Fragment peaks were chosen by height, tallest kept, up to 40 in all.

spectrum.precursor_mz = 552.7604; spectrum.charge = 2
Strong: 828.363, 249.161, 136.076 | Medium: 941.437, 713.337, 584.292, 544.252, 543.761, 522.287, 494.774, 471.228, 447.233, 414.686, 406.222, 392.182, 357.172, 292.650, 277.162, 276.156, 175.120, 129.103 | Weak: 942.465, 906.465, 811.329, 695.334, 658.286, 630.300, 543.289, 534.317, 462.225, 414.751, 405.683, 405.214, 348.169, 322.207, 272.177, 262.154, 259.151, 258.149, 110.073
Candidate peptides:
1) YLDEHGQSR	99%
Modifications: none
Molecular formula: C46H69N15O17
Monoisotopic mass: 1103.4996 Da
Precursor error: +6.0 ppm
Matched intensity: 73%
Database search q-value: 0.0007
From protein: Proline--tRNA ligase (proS, A0A1M6B4B7)
Neutral mass: 1103.506 Da
Termini: one end was not made by the enzyme
Order taken from the database: G6-Q7
Peak assignments: Imm-H at 110.07, Imm-Y at 136.08, y1 at 175.12, a2 at 249.16, y2 at 262.15, y5(2+) at 292.65, y6-H2O(2+) at 348.17, y6(2+) at 357.17, b3 at 392.18, y7-H2O(2+) at 405.68, y7(2+) at 414.69, y4 at 447.23, y8-H2O(2+) at 462.23, y8(2+) at 471.23, precursor-NH3(2+) at 544.25, y5 at 584.29, b5 at 658.29, y6 at 713.34, y7-NH3 at 811.33, y7 at 828.36

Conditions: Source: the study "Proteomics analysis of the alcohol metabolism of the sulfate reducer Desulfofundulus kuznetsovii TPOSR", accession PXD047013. The sample material stems from Desulfofundulus sp. TPOSR. Proteolysis: trypsin. Precursors were fragmented using HCD; instrument: Orbitrap Exploris 480.